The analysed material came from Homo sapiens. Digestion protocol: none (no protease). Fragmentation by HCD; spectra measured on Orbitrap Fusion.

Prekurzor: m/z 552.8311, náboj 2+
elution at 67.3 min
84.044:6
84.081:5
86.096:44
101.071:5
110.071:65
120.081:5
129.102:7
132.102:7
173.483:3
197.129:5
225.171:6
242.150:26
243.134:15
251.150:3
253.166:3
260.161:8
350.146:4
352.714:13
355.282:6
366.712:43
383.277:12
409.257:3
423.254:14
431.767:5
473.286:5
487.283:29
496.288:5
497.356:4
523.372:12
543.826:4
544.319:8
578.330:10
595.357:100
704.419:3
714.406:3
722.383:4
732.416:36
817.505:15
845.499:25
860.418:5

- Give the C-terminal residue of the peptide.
  L/I = leucine or isoleucine.

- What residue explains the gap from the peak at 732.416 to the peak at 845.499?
  They sit 113.083 apart, and that matches leucine or isoleucine (L/I) (residue mass 113.084).

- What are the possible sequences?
  1) LRIPDHLQL | 0.90

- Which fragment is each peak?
  84.044: imm Q-NH3
86.096: imm L/I
101.071: imm Q
110.071: imm H
132.102: y1
242.150: y2-H2O
243.134: y2-NH3
251.150: internal-HL
253.166: b2-NH3
260.161: y2
350.146: internal-PDH
355.282: a3
366.712: b6^2
383.277: b3
423.254: b7^2
487.283: b8^2
496.288: y8^2
543.826: precursor-H2O^2
544.319: precursor-NH3^2
578.330: b5-NH3
595.357: b5
704.419: a6
714.406: b6-H2O
722.383: y6
732.416: b6
817.505: a7
845.499: b7

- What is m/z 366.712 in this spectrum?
  The signal at m/z 366.712 corresponds to b6^2, namely the first 6 residues (LRIPDH), charge 2+.

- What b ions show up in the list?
  b3, b5, b6, b7 and b8.

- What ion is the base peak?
  The peak at m/z 595.357 comes from b5, that is, the first 5 residues (LRIPD), charge 1+.

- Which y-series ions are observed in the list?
  y1, y2, y6 and y8.